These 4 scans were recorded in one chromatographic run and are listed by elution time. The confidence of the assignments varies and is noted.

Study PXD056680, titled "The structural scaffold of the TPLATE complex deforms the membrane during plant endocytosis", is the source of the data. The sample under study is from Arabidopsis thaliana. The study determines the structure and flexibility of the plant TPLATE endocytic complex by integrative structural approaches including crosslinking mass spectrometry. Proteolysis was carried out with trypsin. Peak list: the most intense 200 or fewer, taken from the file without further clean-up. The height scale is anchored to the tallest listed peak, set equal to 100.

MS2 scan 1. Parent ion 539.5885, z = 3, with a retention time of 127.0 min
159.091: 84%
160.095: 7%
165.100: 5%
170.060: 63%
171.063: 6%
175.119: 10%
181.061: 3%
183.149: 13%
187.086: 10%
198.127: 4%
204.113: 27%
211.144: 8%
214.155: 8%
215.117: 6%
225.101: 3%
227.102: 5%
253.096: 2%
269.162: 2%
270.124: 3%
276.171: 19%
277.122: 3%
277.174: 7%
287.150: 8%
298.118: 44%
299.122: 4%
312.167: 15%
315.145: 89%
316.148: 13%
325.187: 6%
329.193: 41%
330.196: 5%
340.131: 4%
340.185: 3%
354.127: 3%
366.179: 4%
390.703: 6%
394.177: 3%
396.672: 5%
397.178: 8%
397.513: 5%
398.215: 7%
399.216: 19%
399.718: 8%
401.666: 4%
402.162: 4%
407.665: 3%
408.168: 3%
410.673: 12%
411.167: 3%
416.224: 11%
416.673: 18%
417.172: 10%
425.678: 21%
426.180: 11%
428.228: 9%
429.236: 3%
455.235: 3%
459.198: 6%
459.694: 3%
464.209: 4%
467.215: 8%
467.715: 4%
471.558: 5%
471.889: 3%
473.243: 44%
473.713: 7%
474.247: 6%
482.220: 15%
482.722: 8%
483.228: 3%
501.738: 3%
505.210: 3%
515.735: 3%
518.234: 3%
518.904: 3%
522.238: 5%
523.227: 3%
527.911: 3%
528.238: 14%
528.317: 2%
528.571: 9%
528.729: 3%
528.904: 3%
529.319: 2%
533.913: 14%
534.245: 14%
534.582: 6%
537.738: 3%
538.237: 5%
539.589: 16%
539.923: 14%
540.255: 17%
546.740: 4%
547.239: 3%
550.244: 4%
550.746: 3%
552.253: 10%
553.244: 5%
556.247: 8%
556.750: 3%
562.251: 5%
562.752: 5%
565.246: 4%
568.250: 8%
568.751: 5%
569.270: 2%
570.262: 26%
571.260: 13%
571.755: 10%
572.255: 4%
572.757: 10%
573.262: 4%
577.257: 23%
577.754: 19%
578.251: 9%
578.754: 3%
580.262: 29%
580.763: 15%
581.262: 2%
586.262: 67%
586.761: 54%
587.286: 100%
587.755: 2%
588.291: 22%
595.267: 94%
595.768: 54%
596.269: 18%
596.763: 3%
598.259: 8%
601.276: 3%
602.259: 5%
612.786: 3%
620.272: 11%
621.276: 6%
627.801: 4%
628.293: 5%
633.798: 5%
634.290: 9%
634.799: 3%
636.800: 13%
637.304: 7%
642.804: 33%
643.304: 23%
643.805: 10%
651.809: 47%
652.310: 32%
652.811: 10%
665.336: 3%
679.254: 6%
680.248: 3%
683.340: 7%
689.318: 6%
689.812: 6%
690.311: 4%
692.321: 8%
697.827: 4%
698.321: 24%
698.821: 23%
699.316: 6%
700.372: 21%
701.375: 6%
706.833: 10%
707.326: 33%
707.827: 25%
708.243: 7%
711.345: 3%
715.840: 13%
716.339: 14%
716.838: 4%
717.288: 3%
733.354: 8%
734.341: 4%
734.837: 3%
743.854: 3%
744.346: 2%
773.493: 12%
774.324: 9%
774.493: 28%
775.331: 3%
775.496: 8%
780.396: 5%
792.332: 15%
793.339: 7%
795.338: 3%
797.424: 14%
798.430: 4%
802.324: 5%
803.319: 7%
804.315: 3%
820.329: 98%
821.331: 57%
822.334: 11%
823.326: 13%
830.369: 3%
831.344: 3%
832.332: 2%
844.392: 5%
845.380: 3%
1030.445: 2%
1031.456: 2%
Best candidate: WQIPEIPLNGSPGR plus an iron(III) ion in place of three protons (+52.911 Da), site not determined, probability 90%
Neutral mass: 1615.744 Da
Fragment annotation: 175.119 = y1 +R, 329.193 = y3 +PG, 165.100 = y3^2+, 416.224 = y4 +S, 473.243 = y5 +G, 587.286 = y6 +N, 700.372 = y7 +L, 797.424 = y8 +P, 399.216 = y8^2+, 546.740 = y10^2+ +E(fe)I, 595.267 = y11^2+ +P, 397.178 = y11^3+, 651.809 = y12^2+ +I, 715.840 = y13^2+ +Q, 315.145 = b2 +WQ, 428.228 = b3 +I, 820.329 = b6 +PE(fe)I, 1030.445 = b8 +PL, 215.117 = y2-17, 312.167 = y3-17, 398.215 = y4-18, 455.235 = y5-18, 570.262 = y6-17, 683.340 = y7-17, 780.396 = y8-17, 390.703 = y8-17^2+, 586.262 = y11-18^2+, 642.804 = y12-18^2+, 706.833 = y13-18^2+, 707.326 = y13-17^2+, 298.118 = b2-17, 287.150 = a2, 533.913 = p-17^3+, 183.149 = int IP-28, 211.144 = int IP, 325.187 = int PLN, 159.091 = imm. W, 160.095 = imm. W iso1, 299.122 = b2-17 iso1, 316.148 = b2 iso1, 330.196 = y3 iso1, 397.513 = y11^3+ iso1, 399.718 = y8^2+ iso1, 429.236 = b3 iso1, 474.247 = y5 iso1, 534.245 = p-17^3+ iso1, 534.582 = p-17^3+ iso2, 547.239 = y10^2+ iso1, 571.260 = y6-17 iso1, 586.761 = y11-18^2+ iso1, 588.291 = y6 iso1, 595.768 = y11^2+ iso1, 596.269 = y11^2+ iso2, 643.304 = y12-18^2+ iso1, 643.805 = y12-18^2+ iso2, 652.310 = y12^2+ iso1, 652.811 = y12^2+ iso2, 701.375 = y7 iso1, 707.827 = y13-17^2+ iso1, 716.339 = y13^2+ iso1, 716.838 = y13^2+ iso2, 798.430 = y8 iso1, 821.331 = b6 iso1, 822.334 = b6 iso2, 1031.456 = b8 iso1

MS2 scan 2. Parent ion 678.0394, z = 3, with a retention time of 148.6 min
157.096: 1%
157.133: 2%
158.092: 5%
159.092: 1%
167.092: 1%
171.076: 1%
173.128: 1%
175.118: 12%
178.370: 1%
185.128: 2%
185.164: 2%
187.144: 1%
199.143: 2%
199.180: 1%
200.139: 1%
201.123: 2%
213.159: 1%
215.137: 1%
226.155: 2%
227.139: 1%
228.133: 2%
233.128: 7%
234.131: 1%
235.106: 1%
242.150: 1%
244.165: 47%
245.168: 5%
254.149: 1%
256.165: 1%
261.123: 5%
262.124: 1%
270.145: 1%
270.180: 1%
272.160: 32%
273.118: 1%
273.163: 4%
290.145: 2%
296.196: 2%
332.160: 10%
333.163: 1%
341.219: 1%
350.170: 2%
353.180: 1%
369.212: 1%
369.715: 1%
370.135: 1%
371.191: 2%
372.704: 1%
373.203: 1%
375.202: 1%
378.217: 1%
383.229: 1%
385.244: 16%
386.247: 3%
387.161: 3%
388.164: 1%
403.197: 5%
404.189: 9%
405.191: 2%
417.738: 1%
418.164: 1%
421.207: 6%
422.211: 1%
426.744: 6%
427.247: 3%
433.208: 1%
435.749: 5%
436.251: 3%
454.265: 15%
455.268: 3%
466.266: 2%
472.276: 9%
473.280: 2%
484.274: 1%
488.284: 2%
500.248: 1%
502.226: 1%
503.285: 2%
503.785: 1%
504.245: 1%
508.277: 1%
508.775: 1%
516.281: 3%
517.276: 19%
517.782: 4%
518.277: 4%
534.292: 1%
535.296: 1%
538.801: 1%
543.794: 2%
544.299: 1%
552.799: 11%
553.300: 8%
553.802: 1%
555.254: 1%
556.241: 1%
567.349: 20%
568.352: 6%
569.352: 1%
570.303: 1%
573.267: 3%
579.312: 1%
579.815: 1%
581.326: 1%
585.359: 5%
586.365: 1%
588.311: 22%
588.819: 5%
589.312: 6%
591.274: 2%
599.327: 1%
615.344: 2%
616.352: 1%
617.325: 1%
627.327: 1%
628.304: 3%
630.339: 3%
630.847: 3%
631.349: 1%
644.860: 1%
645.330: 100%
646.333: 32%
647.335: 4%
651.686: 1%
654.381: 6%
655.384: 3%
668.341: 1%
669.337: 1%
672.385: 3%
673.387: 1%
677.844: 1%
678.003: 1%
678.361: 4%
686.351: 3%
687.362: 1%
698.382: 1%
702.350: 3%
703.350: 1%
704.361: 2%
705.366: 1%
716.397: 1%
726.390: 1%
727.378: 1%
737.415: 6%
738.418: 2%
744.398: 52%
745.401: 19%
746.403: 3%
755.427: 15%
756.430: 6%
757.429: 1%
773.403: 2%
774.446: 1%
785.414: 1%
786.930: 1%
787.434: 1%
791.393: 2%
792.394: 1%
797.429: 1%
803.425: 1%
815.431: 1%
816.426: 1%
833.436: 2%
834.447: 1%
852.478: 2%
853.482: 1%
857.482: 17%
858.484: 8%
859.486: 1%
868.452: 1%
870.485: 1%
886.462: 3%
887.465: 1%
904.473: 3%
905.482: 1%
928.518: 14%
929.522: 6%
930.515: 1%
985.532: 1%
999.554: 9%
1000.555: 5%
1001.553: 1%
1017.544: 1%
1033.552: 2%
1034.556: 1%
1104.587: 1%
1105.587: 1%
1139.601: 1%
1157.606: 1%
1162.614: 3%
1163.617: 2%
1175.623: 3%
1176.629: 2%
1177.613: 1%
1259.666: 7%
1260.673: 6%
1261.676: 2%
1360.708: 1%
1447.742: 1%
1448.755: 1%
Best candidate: (cam)-TILSISTPYAALVGALNDR, probability 65%
Neutral mass: 2031.096 Da
Fragment annotation: 175.118 = y1 +R, 290.145 = y2 +D, 404.189 = y3 +N, 517.276 = y4 +L, 588.311 = y5 +A, 645.330 = y6 +G, 744.398 = y7 +V, 372.704 = y7^2+, 857.482 = y8 +L, 928.518 = y9 +A, 999.554 = y10 +A, 1162.614 = y11 +Y, 1259.666 = y12 +P, 630.339 = y12^2+, 1360.708 = y13 +T, 1447.742 = y14 +S, 272.160 = b2 +(cam)-TI, 385.244 = b3 +L, 472.276 = b4 +S, 585.359 = b5 +I, 672.385 = b6 +S, 870.485 = b8 +TP, 1033.552 = b9 +Y, 1104.587 = b10 +A, 1175.623 = b11 +A, 158.092 = y1-17, 273.118 = y2-17, 387.161 = y3-17, 500.248 = y4-17, 570.303 = y5-18, 628.304 = y6-17, 726.390 = y7-18, 727.378 = y7-17, 815.431 = y16-18^2+, 254.149 = b2-18, 454.265 = b4-18, 567.349 = b5-18, 654.381 = b6-18, 755.427 = b7-18, 852.478 = b8-18, 1157.606 = b11-18, 244.165 = a2, 157.096 = int VG, 157.133 = int AL-28, 173.128 = int LS-28, 185.128 = int AL, 185.164 = int LV-28, 200.139 = int LN-28, 201.123 = int LS, 213.159 = int LV, 228.133 = int LN, 233.128 = int PY-28, 235.106 = int YA, 242.150 = int GAL, 256.165 = int AAL, 261.123 = int PY, 270.180 = int LVG, 332.160 = int PYA, 341.219 = int ALVG, 403.197 = int PYAA, 433.208 = int TPYA, 516.281 = int PYAAL, 615.344 = int PYAALV, 234.131 = int PY-28 iso1, 245.168 = a2 iso1, 262.124 = int PY iso1, 273.163 = b2 iso1, 333.163 = int PYA iso1, 373.203 = y7^2+ iso1, 386.247 = b3 iso1, 388.164 = y3-17 iso1, 405.191 = y3 iso1, 455.268 = b4-18 iso1, 473.280 = b4 iso1, 518.277 = y4 iso1, 568.352 = b5-18 iso1, 569.352 = b5-18 iso2, 586.365 = b5 iso1, 589.312 = y5 iso1, 616.352 = int PYAALV iso1, 646.333 = y6 iso1, 647.335 = y6 iso2, 655.384 = b6-18 iso1, 673.387 = b6 iso1, 745.401 = y7 iso1, 746.403 = y7 iso2, 756.430 = b7-18 iso1, 757.429 = b7-18 iso2, 853.482 = b8-18 iso1, 858.484 = y8 iso1, 859.486 = y8 iso2, 929.522 = y9 iso1, 1000.555 = y10 iso1, 1001.553 = y10 iso2, 1034.556 = b9 iso1, 1105.587 = b10 iso1, 1163.617 = y11 iso1, 1176.629 = b11 iso1, 1260.673 = y12 iso1, 1261.676 = y12 iso2, 1448.755 = y14 iso1

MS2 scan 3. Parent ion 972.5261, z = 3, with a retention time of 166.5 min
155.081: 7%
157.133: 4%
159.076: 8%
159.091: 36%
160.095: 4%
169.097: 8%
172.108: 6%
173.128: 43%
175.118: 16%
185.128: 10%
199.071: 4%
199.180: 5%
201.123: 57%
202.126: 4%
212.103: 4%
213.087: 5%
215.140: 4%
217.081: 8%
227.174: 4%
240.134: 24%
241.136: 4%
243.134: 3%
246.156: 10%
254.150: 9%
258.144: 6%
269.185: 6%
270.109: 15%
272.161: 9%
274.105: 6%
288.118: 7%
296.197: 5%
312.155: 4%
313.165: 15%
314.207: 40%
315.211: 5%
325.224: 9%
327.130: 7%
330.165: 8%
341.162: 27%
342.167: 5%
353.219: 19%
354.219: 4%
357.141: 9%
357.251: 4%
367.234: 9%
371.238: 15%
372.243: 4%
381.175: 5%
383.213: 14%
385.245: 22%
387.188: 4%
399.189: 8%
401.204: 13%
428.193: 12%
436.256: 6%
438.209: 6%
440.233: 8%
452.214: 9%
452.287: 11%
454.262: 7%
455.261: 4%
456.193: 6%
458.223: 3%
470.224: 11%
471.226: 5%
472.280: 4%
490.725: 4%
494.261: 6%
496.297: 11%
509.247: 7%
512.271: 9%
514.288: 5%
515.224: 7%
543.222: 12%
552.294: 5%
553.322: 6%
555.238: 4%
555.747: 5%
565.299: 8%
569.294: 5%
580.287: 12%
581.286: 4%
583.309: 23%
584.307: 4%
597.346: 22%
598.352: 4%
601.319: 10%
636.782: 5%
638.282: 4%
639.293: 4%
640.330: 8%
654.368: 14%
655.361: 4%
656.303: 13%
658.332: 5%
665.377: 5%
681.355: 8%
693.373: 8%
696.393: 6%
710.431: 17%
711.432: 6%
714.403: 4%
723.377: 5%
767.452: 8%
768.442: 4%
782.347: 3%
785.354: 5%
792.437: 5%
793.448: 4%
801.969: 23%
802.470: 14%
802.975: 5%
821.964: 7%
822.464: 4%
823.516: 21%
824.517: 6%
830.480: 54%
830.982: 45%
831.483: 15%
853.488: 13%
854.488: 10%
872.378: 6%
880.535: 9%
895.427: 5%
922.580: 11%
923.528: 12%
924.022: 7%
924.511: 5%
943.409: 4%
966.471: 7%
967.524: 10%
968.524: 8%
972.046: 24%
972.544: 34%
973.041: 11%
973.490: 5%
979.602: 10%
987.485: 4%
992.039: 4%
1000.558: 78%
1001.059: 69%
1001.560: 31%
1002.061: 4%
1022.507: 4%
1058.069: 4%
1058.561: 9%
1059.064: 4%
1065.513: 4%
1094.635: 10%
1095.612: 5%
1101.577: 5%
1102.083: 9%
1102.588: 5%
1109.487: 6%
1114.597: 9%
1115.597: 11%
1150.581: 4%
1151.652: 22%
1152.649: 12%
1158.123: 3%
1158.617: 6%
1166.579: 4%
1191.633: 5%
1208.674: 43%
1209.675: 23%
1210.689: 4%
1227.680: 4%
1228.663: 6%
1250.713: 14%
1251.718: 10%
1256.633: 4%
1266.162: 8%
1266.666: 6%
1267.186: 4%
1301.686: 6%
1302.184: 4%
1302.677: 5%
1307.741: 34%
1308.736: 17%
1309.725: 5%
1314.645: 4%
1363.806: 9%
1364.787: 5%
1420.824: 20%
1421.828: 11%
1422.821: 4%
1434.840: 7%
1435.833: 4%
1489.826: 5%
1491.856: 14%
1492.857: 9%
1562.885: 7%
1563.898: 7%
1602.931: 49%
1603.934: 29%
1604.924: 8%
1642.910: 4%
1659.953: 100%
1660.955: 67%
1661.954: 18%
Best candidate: SIIASELSDPGWPAALVND(cam)VLLTLHAR, probability 65%
Neutral mass: 2914.556 Da
Fragment annotation: 175.118 = y1 +R, 246.156 = y2 +A, 383.213 = y3 +H, 496.297 = y4 +L, 597.346 = y5 +T, 710.431 = y6 +L, 823.516 = y7 +L, 922.580 = y8 +V, 1094.635 = y9 +D(cam), 1208.674 = y10 +N, 1307.741 = y11 +V, 654.368 = y11^2+, 1420.824 = y12 +L, 1491.856 = y13 +A, 1562.885 = y14 +A, 1659.953 = y15 +P, 830.480 = y15^2+, 923.528 = y16^2+ +W, 1000.558 = y18^2+ +PG, 1058.069 = y19^2+ +D, 1101.577 = y20^2+ +S, 1158.123 = y21^2+ +L, 1266.162 = y23^2+ +SE, 1301.686 = y24^2+ +A, 201.123 = b2 +SI, 314.207 = b3 +I, 385.245 = b4 +A, 472.280 = b5 +S, 601.319 = b6 +E, 714.403 = b7 +L, 1191.633 = y10-17, 1642.910 = y15-17, 821.964 = y15-17^2+, 992.039 = y18-17^2+, 296.197 = b3-18, 367.234 = b4-18, 454.262 = b5-18, 583.309 = b6-18, 696.393 = b7-18, 173.128 = a2, 357.251 = a4, 155.081 = int PG, 157.133 = int IA-28, 159.076 = int AS, 169.097 = int PA, 185.128 = int IA, 199.071 = int SE-18, 199.180 = int II-28, 213.087 = int DP, 215.140 = int LT, 217.081 = int SE, 227.174 = int II, 240.134 = int PAA, 243.134 = int EL, 254.150 = int IAS-18, 270.109 = int DPG, 272.161 = int IAS, 288.118 = int ASE, 312.155 = int SEL-18, 330.165 = int SEL, 341.162 = int PGW, 353.219 = int PAAL, 357.141 = int SDPG, 401.204 = int IASE, 452.287 = int PAALV, 509.247 = int PGWPA, 580.287 = int PGWPAA, 159.091 = imm. W, 160.095 = imm. W iso1, 202.126 = b2 iso1, 241.136 = int PAA iso1, 315.211 = b3 iso1, 342.167 = int PGW iso1, 354.219 = int PAAL iso1, 581.286 = int PGWPAA iso1, 584.307 = b6-18 iso1, 598.352 = y5 iso1, 711.432 = y6 iso1, 822.464 = y15-17^2+ iso1, 824.517 = y7 iso1, 830.982 = y15^2+ iso1, 831.483 = y15^2+ iso2, 1001.059 = y18^2+ iso1, 1001.560 = y18^2+ iso2, 1002.061 = y18^2+ iso3, 1058.561 = y19^2+ iso1, 1059.064 = y19^2+ iso2, 1102.083 = y20^2+ iso1, 1102.588 = y20^2+ iso2, 1158.617 = y21^2+ iso1, 1209.675 = y10 iso1, 1210.689 = y10 iso2, 1266.666 = y23^2+ iso1, 1302.184 = y24^2+ iso1, 1302.677 = y24^2+ iso2, 1308.736 = y11 iso1, 1421.828 = y12 iso1, 1422.821 = y12 iso2, 1492.857 = y13 iso1, 1563.898 = y14 iso1, 1660.955 = y15 iso1, 1661.954 = y15 iso2

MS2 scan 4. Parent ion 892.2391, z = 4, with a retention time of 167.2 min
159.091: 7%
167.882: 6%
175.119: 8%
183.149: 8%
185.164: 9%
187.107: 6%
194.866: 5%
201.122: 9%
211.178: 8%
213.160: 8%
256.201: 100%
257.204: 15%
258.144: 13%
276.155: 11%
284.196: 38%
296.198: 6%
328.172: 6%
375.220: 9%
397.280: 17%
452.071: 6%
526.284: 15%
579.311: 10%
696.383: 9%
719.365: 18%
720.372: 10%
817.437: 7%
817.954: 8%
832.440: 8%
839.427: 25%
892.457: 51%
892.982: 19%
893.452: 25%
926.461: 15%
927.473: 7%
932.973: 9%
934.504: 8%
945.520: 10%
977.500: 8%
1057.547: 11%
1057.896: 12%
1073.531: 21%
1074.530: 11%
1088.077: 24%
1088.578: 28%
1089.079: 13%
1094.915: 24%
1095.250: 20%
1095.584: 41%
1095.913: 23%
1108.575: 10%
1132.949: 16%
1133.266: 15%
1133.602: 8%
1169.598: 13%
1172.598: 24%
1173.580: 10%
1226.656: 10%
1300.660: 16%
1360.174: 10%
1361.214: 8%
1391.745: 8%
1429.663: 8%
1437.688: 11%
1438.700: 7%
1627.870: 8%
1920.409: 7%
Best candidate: (cam)-ILLVTIHHMLYPITVDVLHQVFSPYGFVEK, probability 35%
Neutral mass: 3564.927 Da
Fragment annotation: 276.155 = y2 +EK, 375.220 = y3 +V, 579.311 = y5 +GF, 839.427 = y7 +PY, 926.461 = y8 +S, 1073.531 = y9 +F, 1172.598 = y10 +V, 1300.660 = y11 +Q, 719.365 = y12^2+ +H, 1088.077 = y19^2+, 1169.598 = y20^2+ +Y, 1094.915 = y28^3+, 284.196 = b2 +(cam)-IL, 397.280 = b3 +L, 258.144 = y2-18, 256.201 = a2, 185.164 = int LV-28, 201.122 = int VT, 213.160 = int LV, 526.284 = int PITVD, 257.204 = a2 iso1, 1074.530 = y9 iso1, 1088.578 = y19^2+ iso1, 1089.079 = y19^2+ iso2, 1095.250 = y28^3+ iso1, 1095.584 = y28^3+ iso2, 1095.913 = y28^3+ iso3